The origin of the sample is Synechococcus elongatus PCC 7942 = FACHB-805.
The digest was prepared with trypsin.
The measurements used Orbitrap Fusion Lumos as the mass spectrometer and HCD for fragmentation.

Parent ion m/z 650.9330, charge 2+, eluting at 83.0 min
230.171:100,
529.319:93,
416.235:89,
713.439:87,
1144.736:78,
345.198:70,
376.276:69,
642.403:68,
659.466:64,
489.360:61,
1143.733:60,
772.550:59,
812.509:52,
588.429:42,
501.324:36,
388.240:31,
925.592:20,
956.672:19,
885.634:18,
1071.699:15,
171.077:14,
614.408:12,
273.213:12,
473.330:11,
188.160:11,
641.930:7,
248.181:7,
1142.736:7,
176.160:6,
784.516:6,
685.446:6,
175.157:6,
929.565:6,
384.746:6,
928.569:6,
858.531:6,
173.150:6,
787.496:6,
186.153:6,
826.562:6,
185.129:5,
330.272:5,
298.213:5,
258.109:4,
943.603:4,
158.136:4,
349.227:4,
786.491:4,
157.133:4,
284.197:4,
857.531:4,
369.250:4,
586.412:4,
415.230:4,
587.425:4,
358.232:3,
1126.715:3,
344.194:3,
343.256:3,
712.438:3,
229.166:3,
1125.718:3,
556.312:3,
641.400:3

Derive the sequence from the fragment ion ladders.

The neutral mass of the precursor (m/z 650.9330, 2+) is 1299.851 Da.

y-ion series, C-terminus onward, starting at 19.018 (water plus a proton):
y1 376.276: +357.258 = K(+229.16)
y2 489.360: +113.084 = L/I
y3 588.429: +99.069 = V
y4 659.466: +71.037 = A
y5 772.550: +113.084 = L/I
y6 885.634: +113.084 = L/I
y7 956.672: +71.038 = A
MH+ exceeds the last y ion by 344.19, corresponding to D with the terminal +229.16

The b ladder begins at 1.007 (a proton) and is read from the N-terminus:
b1 345.198: +344.191 = D with the terminal +229.16
b2 416.235: +71.037 = A
b3 529.319: +113.084 = L/I
b4 642.403: +113.084 = L/I
b5 713.439: +71.036 = A
b6 812.509: +99.070 = V
b7 925.592: +113.083 = L/I
Remaining mass between the last b ion and MH+ - H2O: 357.26 = K(+229.16)

[+229.1629]-DAILAVLK[+229.1629] is the matched peptide, and its calculated mass is 1299.853 Da. The ladders do not distinguish L from I.

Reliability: 0.99
What each peak is:
230.171: cleaved tag
529.319: b3
416.235: b2
713.439: b5
345.198: b1
376.276: y1
642.403: b4
659.466: y4
489.360: y2
772.550: y5
812.509: b6
588.429: y3
501.324: a3
388.240: a2
925.592: b7
956.672: y7
885.634: y6
614.408: a4
641.930: precursor-H2O 2+
784.516: a6
685.446: a5
185.129: int AI
298.213: int AIL
157.133: int AI-CO
284.197: int LAV
369.250: int AILA